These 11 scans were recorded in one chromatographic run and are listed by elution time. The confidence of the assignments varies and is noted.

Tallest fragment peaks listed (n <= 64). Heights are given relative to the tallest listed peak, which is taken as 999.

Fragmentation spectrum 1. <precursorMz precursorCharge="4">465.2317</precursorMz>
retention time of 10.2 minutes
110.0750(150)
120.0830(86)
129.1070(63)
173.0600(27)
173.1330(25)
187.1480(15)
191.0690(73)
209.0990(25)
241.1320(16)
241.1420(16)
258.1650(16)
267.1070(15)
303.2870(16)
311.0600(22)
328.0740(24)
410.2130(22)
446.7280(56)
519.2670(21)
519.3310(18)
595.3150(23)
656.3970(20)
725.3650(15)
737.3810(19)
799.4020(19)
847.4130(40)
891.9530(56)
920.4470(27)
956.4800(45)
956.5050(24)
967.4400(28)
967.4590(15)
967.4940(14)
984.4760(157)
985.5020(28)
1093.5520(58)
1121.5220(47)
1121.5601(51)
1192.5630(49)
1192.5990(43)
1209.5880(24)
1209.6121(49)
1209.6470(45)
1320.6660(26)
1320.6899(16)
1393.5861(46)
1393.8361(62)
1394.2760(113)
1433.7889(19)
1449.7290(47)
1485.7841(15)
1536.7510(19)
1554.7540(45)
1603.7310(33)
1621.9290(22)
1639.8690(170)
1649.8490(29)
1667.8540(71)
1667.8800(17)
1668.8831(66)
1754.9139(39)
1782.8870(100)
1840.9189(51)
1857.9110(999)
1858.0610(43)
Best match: unassigned

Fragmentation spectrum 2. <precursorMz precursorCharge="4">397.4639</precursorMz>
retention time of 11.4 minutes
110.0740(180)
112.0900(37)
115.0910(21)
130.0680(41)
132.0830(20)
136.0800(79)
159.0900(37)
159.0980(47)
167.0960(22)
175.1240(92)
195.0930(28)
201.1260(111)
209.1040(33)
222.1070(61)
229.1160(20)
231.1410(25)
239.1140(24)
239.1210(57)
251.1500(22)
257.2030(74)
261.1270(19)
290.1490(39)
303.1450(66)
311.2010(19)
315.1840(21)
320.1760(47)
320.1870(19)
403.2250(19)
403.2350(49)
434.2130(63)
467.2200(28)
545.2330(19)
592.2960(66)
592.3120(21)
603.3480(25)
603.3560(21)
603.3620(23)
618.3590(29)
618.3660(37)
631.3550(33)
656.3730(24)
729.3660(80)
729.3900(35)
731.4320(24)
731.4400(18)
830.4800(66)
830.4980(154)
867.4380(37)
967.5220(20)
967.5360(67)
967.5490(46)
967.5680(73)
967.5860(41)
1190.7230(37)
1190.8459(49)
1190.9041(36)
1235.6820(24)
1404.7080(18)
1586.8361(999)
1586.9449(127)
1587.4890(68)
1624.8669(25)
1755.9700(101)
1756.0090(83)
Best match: YRNWHARSLLDR
Certainty: 0.99
Theoretical neutral mass: 1585.8226 Da; Precursor mass error: +2.5 ppm; Intensity explained: 47%
Fragment matches:
110.07 → imm H
112.09 → imm R-NH3
136.08 → a1
159.09 → imm W
175.12 → y1
209.10 → b3-NH3²⁺
290.15 → y2
303.15 → b2-NH3
315.18 → int ARS
320.18 → b2
403.23 → y3
434.21 → b3
603.35 → y5
830.48 → y7
967.55 → y8
1586.84 → precursor

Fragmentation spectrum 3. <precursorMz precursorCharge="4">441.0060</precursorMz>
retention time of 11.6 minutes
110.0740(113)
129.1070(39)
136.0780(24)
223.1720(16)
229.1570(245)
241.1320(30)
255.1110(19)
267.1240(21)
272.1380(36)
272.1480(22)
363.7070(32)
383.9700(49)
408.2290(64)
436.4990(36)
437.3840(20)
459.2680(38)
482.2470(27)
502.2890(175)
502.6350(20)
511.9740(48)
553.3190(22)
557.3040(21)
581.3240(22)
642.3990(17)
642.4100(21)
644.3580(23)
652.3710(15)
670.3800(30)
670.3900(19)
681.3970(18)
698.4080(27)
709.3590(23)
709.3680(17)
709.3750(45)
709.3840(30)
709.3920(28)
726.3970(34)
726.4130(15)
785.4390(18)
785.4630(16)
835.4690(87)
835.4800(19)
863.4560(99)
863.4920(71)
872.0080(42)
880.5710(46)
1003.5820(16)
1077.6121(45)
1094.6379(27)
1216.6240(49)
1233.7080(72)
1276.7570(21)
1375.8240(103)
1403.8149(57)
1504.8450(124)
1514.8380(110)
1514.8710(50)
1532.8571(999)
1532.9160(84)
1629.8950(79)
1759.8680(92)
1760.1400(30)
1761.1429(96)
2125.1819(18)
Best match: RDRAVAGHLTRAVEPL
Certainty: 0.99
Theoretical neutral mass: 1759.9805 Da; Precursor mass error: +8.1 ppm; Intensity explained: 62%
Fragment matches:
110.07 → imm H
229.16 → y2
255.11 → b2-NH3
272.14 → b2
363.71 → b7²⁺
436.50 → precursor-H2O⁴⁺
482.25 → b4-NH3
581.32 → b5-NH3
644.36 → b12-NH3²⁺
698.41 → a7
709.38 → b7-NH3
726.40 → b7
785.46 → y7
835.47 → a8
863.46 → b8
1077.61 → b10
1233.71 → b11
1375.82 → a13
1403.81 → b13
1504.85 → a14
1514.84 → b14-H2O
1532.86 → b14
1629.90 → b15

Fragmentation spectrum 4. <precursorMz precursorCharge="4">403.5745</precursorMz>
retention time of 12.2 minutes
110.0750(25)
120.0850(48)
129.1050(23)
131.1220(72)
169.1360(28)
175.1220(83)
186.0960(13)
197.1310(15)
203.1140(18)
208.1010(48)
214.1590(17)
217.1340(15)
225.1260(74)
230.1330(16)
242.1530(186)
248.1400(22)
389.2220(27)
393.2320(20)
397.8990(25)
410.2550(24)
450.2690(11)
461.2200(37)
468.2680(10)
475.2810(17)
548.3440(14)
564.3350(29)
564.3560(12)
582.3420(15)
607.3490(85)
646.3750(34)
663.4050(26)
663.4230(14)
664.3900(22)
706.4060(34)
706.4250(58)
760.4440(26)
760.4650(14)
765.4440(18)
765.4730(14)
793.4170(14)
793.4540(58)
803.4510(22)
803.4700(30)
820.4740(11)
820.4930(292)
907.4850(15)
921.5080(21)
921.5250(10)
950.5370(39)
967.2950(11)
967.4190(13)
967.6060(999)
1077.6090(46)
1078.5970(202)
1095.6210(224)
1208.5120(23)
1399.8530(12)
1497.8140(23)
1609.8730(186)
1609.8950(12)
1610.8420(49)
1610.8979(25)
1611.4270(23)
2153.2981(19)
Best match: unidentified

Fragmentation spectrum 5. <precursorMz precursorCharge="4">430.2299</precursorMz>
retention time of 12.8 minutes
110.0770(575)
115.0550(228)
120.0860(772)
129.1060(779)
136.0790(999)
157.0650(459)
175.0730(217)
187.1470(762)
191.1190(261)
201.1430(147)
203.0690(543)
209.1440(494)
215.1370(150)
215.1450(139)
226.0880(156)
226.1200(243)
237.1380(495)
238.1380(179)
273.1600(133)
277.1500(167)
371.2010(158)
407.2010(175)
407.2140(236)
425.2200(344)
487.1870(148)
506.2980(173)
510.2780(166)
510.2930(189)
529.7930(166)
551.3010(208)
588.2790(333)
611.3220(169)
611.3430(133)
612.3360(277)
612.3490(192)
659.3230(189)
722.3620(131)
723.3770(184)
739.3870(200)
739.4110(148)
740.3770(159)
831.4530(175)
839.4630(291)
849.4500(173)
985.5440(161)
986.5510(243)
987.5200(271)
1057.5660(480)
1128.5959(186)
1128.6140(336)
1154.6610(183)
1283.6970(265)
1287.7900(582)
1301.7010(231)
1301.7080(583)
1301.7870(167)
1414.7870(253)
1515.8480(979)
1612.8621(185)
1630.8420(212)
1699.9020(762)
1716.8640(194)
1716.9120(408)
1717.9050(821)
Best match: SDTIENVKAKIQDKE
Certainty: 0.55
Fragment matches:
175.07 → a2
203.07 → b2
407.21 → y7-H2O²⁺
529.79 → y9²⁺
831.45 → y7
1154.66 → y10-H2O
1283.70 → y11-H2O
1301.71 → y11
1414.79 → y12
1515.85 → y13
1612.86 → y14-H2O
1630.84 → y14
1717.91 → precursor

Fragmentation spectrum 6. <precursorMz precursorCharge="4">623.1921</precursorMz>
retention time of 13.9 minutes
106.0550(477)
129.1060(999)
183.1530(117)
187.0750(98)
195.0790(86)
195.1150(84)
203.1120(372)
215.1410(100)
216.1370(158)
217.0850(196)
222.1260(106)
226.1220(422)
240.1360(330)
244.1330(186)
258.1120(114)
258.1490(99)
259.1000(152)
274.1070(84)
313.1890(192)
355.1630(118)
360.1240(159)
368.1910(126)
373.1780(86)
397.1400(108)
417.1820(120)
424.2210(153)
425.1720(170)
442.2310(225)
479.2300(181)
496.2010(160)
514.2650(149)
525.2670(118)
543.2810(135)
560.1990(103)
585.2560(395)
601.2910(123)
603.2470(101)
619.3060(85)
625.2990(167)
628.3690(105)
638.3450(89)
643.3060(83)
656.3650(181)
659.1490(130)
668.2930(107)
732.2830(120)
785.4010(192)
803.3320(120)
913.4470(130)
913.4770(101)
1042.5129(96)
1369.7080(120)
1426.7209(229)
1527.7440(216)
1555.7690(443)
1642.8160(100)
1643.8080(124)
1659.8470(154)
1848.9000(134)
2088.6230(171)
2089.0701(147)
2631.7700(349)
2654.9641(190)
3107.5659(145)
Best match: unknown

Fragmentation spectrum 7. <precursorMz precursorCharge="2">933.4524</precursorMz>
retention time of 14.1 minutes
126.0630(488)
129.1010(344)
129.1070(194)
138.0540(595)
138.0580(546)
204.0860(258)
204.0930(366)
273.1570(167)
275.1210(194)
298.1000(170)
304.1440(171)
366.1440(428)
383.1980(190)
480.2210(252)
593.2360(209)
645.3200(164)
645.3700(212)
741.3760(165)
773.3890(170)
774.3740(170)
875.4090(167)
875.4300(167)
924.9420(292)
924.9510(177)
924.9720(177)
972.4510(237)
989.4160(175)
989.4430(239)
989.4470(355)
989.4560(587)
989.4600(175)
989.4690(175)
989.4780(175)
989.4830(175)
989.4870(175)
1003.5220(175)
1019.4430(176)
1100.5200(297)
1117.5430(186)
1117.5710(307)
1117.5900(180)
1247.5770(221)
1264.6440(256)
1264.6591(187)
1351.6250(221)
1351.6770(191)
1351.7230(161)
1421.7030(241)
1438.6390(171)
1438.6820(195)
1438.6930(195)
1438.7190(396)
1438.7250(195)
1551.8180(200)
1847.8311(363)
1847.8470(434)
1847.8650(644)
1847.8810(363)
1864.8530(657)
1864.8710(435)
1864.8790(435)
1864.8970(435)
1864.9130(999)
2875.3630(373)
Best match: QADLSSFKSQELNERN
Certainty: 0.99
Theoretical neutral mass: 1864.8915 Da; Precursor mass error: -0.7 ppm; Intensity explained: 17%
Fragment matches:
298.10 → b3-NH3
645.32 → y5
774.37 → y6
924.94 → precursor-NH3²⁺
972.45 → y8-NH3
989.47 → y8
1100.52 → y9-NH3
1117.57 → y9
1247.58 → y10-NH3
1264.64 → y10
1351.68 → y11
1421.70 → y12-NH3
1438.69 → y12
1551.82 → y13

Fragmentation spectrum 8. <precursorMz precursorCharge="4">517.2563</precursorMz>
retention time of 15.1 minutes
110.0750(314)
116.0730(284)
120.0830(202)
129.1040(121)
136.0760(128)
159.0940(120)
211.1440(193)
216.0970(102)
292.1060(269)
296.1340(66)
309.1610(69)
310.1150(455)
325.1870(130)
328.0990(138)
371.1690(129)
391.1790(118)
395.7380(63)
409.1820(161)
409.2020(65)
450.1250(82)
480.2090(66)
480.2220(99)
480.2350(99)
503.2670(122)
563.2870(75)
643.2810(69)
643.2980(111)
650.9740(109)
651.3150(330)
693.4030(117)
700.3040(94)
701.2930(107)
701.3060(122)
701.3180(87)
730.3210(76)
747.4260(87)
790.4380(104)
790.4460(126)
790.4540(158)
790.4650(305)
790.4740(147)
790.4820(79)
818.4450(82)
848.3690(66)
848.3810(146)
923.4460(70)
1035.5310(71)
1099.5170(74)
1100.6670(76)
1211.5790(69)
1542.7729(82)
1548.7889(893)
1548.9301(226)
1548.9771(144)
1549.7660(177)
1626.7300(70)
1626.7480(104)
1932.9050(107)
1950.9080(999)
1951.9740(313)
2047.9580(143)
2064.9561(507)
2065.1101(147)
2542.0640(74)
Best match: GDHVAYSWSEKAGTHPLNP
Certainty: 0.90
Theoretical neutral mass: 2064.9654 Da; Precursor mass error: +14.9 ppm; Intensity explained: 31%
Fragment matches:
116.07 → y1
136.08 → imm Y
159.09 → imm W
292.11 → b3-H2O
296.13 → int GTH
310.12 → b3
325.19 → y3-H2O
391.18 → b4-H2O
409.18 → b4
480.22 → b5
643.28 → b6
650.97 → b18³⁺
730.32 → b7
1626.73 → b15
1932.91 → b18-H2O
1950.91 → b18

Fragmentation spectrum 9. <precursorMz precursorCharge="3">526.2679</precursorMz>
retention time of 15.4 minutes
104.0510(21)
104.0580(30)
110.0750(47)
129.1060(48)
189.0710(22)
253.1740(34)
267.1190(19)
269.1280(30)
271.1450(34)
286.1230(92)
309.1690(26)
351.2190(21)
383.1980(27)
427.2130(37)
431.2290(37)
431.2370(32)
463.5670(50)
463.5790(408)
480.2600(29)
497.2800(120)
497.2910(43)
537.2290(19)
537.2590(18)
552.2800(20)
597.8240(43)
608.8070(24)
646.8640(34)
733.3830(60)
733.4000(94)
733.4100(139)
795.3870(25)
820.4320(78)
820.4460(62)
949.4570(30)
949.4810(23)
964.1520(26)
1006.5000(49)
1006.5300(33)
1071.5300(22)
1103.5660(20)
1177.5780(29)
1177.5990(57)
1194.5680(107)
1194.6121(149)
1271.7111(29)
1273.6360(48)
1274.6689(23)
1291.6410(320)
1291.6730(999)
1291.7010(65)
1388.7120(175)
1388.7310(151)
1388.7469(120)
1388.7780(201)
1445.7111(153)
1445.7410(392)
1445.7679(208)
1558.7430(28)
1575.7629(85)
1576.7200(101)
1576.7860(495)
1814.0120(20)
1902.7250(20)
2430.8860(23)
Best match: MGPPGNWSPRPPRAG
Certainty: 0.90
Theoretical neutral mass: 1575.7729 Da; Precursor mass error: +5.7 ppm; Intensity explained: 57%
Fragment matches:
104.05 → imm M
189.07 → b2
269.13 → int PGN
286.12 → b3
351.22 → int PRP
383.20 → y4-NH3
431.23 → y12³⁺
463.58 → y13³⁺
480.26 → y5-NH3
497.28 → y5
537.23 → b6-NH3
597.82 → y11²⁺
733.41 → y7-NH3
820.45 → y8-NH3
1006.53 → y9-NH3
1177.58 → b11
1194.61 → y11
1273.64 → y12-H2O
1274.67 → y12-NH3
1291.67 → y12
1388.71 → y13
1445.74 → y14
1576.79 → precursor

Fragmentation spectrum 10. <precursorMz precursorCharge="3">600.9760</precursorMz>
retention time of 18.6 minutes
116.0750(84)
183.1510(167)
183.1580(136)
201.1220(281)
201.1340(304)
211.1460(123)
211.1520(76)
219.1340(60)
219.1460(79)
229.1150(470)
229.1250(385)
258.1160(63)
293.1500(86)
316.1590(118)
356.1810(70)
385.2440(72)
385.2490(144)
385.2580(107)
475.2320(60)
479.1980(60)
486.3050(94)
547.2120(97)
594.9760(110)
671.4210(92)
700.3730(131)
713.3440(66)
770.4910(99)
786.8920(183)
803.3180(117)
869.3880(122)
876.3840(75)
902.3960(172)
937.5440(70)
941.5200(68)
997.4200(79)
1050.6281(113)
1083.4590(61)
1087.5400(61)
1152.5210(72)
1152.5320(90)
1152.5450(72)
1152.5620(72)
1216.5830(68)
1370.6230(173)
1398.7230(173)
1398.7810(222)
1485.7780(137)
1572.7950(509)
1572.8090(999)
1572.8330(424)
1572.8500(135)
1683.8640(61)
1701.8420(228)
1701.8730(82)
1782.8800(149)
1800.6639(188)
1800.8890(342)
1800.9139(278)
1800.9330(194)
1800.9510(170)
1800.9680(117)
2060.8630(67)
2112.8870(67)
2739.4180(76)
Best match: VESSSGEAFHVGKTPIVG
Certainty: 0.90
Theoretical neutral mass: 1799.9054 Da; Precursor mass error: +0.4 ppm; Intensity explained: 30%
Fragment matches:
201.12 → a2
229.12 → b2
316.16 → b3
385.24 → y4
486.31 → y5
594.98 → precursor-H2O³⁺
671.42 → y7
770.49 → y8
786.89 → y16²⁺
876.38 → b9-H2O
1398.72 → y14
1485.78 → y15
1572.80 → y16
1683.86 → y17-H2O
1701.84 → y17
1800.91 → precursor

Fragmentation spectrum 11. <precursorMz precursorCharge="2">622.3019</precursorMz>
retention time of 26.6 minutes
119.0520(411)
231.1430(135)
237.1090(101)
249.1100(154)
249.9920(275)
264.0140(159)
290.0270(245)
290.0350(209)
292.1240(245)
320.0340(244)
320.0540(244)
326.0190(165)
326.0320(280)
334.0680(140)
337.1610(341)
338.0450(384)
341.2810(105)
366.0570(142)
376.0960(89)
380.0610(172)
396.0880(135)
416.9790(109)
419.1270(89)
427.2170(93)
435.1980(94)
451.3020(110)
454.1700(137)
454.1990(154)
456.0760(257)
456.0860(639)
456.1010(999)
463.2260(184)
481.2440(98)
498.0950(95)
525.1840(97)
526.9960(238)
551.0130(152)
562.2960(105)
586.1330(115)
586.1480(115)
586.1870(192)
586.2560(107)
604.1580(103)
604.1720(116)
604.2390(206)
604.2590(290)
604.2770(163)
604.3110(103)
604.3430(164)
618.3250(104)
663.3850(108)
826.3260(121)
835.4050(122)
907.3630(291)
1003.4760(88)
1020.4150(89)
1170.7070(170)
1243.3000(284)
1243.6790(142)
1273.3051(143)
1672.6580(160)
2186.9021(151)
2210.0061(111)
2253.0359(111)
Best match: no reliable match

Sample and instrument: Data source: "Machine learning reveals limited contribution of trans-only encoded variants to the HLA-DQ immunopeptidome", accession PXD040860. The sample derives from Homo sapiens. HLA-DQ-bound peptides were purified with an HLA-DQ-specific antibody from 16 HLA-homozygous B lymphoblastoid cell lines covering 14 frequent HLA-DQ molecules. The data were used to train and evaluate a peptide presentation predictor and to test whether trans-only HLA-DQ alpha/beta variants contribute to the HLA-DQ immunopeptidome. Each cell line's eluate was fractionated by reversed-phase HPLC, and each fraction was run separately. Conditions of this sample: run type: fraction series; strain: IHW09100; material: HLA-homozygous B lymphoblastoid cells; medium: RPMI with 15% fetal bovine serum and sodium pyruvate; extract: HLA-DQ-bound peptides (SPVL3 antibody affinity eluate); fraction: RP-HPLC fraction 19. No protease digestion was performed before the peptides were measured. Mass spectrometer: TripleTOF 5600.